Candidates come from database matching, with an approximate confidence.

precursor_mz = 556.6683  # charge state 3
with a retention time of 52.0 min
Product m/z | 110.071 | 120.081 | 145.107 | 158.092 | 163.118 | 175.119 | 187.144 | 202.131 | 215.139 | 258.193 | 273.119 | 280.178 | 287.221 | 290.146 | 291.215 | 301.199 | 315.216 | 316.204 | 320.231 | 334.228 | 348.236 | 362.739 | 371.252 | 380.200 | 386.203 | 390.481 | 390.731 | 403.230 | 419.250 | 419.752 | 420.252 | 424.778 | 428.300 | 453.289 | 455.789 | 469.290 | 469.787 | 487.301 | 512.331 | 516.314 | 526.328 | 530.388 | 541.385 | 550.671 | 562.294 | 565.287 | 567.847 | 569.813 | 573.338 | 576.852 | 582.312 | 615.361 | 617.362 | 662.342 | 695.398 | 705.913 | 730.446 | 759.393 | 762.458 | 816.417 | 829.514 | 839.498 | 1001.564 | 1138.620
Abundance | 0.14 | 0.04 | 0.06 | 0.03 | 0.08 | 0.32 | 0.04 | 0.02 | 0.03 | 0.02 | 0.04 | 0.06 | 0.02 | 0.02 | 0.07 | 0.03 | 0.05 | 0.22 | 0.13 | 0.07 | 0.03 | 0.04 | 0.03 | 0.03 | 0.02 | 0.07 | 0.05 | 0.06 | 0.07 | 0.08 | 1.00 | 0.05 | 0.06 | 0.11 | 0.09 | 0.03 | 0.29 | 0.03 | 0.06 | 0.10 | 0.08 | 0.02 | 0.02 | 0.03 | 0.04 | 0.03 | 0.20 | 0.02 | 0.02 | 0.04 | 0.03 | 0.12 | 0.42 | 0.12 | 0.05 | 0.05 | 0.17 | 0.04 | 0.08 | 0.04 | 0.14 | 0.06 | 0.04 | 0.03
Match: (+144.10)-LK(+144.10)HGDVITIIDR
Estimated confidence: 0.99
Mods: an iTRAQ 4-plex tag on the N-terminus and an iTRAQ 4-plex tag on K2 | Monoisotopic mass: 1666.9974 Da | Precursor mass error: -8.6 ppm | Share of listed intensity explained: 63% | Observed mass: 1666.983 Da
Ion assignments: 420.252 = b5^2; 617.362 = y5; 175.119 = y1; 469.787 = b6^2; 567.847 = b8-H2O^2; 730.446 = y6; 829.514 = y7; 110.071 = immonium H; 516.314 = y4; 526.328 = b7^2; 334.228 = b3^2; 145.107 = whole tag; 839.498 = b5; 403.230 = y3; 705.913 = y11^2; 1001.564 = y9; 362.739 = b4^2; 187.144 = int IT-CO; 273.119 = y2-NH3; 576.852 = b8^2; 158.092 = y1-NH3; 215.139 = int IT; 550.671 = prec-H2O^3; 582.312 = int K(+144.10)HGD; 1138.620 = y10; 290.146 = y2; 530.388 = b2; 569.813 = y10^2; 386.203 = y3-NH3; 258.193 = b1

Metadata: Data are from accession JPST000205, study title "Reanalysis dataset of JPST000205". The sample comes from Homo sapiens. Sample conditions: strain: HCT116; material: cells; health: colorectal cancer; itraq mix: metastatic clone (116, 117) vs non-metastatic parent clone (114, 115). The digesting enzyme was trypsin. Tandem mass spectra were obtained on LTQ Orbitrap Velos.